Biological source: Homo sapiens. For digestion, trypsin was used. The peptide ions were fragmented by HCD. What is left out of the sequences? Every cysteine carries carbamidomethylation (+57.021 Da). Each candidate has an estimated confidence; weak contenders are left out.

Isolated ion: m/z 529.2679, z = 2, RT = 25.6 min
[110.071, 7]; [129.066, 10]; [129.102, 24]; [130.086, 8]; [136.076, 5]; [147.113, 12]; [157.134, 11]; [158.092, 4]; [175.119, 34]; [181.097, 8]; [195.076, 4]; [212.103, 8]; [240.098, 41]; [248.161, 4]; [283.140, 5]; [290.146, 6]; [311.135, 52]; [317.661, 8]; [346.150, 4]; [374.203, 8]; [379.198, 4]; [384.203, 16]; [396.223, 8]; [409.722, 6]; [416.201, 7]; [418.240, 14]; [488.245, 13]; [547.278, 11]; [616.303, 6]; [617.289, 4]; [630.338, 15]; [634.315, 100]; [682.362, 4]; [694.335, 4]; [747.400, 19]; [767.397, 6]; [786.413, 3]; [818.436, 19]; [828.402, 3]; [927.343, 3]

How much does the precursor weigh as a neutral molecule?
1056.521 Da [(m/z − 1.00728) × 2].

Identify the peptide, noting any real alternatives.
[Gln->pyro-Glu]-QQAISEKDR, 0.99

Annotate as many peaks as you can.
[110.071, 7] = none; [129.066, 10] = none; [129.102, 24] = none; [130.086, 8] = none; [136.076, 5] = none; [147.113, 12] = none; [157.134, 11] = none; [158.092, 4] = y_1-NH3+; [175.119, 34] = y_1+; [181.097, 8] = none; [195.076, 4] = none; [212.103, 8] = a_2+; [240.098, 41] = b_2+; [248.161, 4] = none; [283.140, 5] = a_3+; [290.146, 6] = y_2+; [311.135, 52] = b_3+; [317.661, 8] = y_5++; [346.150, 4] = none; [374.203, 8] = y_6++; [379.198, 4] = none; [384.203, 16] = none; [396.223, 8] = none; [409.722, 6] = y_7++; [416.201, 7] = none; [418.240, 14] = y_3+; [488.245, 13] = none; [547.278, 11] = y_4+; [616.303, 6] = y_5-H2O+; [617.289, 4] = y_5-NH3+; [630.338, 15] = none; [634.315, 100] = y_5+; [682.362, 4] = none; [694.335, 4] = none; [747.400, 19] = y_6+; [767.397, 6] = none; [786.413, 3] = none; [818.436, 19] = y_7+; [828.402, 3] = none; [927.343, 3] = none

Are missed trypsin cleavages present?
1; cleavage was missed after K7.

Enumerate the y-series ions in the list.
y1, y2, y3, y4, y5, y6 and y7.